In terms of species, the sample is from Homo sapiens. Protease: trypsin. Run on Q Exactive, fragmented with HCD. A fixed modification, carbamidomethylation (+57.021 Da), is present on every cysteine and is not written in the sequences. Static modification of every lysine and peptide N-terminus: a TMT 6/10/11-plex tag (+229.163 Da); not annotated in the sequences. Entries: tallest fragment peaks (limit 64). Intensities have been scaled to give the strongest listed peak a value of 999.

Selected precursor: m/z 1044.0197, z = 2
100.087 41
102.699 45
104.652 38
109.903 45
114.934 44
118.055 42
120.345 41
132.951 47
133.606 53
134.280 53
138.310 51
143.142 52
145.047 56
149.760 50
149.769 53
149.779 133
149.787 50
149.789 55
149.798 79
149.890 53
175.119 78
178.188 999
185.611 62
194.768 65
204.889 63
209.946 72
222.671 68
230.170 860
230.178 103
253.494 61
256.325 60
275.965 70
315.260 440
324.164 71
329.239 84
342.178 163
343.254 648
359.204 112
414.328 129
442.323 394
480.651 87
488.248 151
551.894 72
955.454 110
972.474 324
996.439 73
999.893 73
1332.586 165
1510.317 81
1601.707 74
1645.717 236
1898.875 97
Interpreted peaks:
- 175.119: y1 +R
- 359.204: y3 +PS
- 488.248: y4 +E
- 972.474: y8
- 1332.586: y11 +MND
- 1645.717: y14 +PTD
- 343.254: b1 +I
- 442.323: b2 +V
- 342.178: y3-NH3
- 955.454: y8-NH3
- 315.260: a1
- 414.328: a2
- 230.170: cleaved tag
Top candidate: IVPTDMNDQNLEEPSR (prob. 90%)
Chemical formula: C84[13C]4H144N23[15N]O32S; Monoisotopic mass: 2086.0204 Da; Error: +2.1 ppm; Explained intensity: 53%; Bonds covered: 7 of 15; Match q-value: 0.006; Source protein: Alpha-1,2-mannosyltransferase ALG9 (ALG9, Q9H6U8); Residues: 511-526; Order taken from the database: P3-D5, M6-D8, Q9-E12, P14-S15